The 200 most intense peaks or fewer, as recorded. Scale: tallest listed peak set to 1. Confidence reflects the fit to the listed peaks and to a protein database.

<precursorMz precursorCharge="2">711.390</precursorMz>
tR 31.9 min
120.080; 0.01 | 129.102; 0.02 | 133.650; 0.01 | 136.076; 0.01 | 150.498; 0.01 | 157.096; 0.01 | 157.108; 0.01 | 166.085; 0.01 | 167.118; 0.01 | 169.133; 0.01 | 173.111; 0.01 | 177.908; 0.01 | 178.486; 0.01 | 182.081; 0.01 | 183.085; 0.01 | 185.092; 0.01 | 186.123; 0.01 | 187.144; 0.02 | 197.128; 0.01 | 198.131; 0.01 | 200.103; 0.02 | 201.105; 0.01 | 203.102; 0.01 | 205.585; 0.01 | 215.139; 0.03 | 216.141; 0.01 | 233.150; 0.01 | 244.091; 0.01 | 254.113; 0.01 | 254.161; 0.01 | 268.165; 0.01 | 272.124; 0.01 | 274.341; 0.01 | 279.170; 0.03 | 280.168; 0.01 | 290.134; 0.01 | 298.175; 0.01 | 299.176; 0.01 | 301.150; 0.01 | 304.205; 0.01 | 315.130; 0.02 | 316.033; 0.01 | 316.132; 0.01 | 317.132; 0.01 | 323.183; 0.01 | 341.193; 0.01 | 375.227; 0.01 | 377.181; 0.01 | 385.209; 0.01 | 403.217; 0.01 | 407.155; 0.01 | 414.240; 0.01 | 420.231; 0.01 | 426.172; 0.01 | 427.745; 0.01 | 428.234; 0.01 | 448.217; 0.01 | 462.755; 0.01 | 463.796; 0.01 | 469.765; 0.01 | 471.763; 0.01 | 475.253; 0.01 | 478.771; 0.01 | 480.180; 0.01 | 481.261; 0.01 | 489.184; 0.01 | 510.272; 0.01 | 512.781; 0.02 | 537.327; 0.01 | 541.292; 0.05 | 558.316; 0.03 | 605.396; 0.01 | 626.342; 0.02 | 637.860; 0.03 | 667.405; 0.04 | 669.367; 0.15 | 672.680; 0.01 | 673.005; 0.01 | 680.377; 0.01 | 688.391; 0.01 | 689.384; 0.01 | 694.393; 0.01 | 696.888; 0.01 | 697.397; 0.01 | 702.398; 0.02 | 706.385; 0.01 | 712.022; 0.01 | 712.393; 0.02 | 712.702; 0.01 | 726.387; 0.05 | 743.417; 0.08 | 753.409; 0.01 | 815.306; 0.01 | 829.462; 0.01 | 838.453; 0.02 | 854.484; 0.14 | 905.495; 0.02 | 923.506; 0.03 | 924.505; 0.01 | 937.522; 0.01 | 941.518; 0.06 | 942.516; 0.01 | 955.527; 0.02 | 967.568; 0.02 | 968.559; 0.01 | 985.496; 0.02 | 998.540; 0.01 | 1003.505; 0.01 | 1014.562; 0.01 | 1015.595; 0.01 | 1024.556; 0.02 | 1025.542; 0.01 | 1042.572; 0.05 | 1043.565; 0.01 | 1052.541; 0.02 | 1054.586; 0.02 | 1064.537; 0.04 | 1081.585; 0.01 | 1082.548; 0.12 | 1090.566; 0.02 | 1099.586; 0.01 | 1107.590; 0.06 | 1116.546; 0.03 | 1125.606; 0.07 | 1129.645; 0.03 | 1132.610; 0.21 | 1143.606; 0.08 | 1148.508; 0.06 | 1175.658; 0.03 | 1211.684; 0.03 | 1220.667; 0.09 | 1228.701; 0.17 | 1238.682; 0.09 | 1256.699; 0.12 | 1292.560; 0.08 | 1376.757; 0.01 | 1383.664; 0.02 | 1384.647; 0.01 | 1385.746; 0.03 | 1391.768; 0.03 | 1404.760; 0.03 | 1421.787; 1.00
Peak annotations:
- y1 +F, 166.09
- y2 +L, 279.17
- y4 +TT, 481.26
- y7 +GKS, 753.41
- y10 +SLQ, 1081.59
- y10²⁺, 541.29
- b2 +SP, 185.09
- b3 +R, 341.19
- b6 +SLQ, 669.37
- b7 +G, 726.39
- b8 +K, 854.48
- b8²⁺, 427.75
- b9 +S, 941.52
- b10 +T, 1042.57
- b11 +T, 1143.61
- b12 +L, 1256.70
- y11-NH3, 1220.67
- b3-H2O, 323.18
- b9-H2O, 923.51
- b9-NH3²⁺, 462.76
- b10-H2O, 1024.56
- b10-NH3, 1025.54
- b10-H2O²⁺, 512.78
- b11-H2O, 1125.61
- b12-H2O, 1238.68
- a2, 157.10
- a10, 1014.56
- a12, 1228.70
- int(STT-H2O), 272.12
- int(STT), 290.13
- int(STTL), 403.22
- Imm-F, 120.08
- b9-H2O isotope, 924.51
- b9 isotope, 942.52
Suggested sequence: SPRSLQGKSTTLF, probability 99%
Modifications: none
Bond coverage: 9 of 12
Protein: ATP-citrate synthase (ACLY, P53396)
Taxon: Homo sapiens
Measured neutral mass: 1420.765 Da
Residues the ladder does not order: S1-P2, S4-Q6

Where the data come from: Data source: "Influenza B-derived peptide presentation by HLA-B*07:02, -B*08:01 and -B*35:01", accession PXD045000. The sample derives from Homo sapiens. The sample: strain: C1R.B*07:02; material: B-lymphoblastoid cells; genotype: transfected with HLA-B*07:02; treatment: uninfected; extract: HLA class I peptides immunopurified with W6/32 antibody; fraction: pool 7. Digestion protocol: none (no protease). The data come from Q Exactive.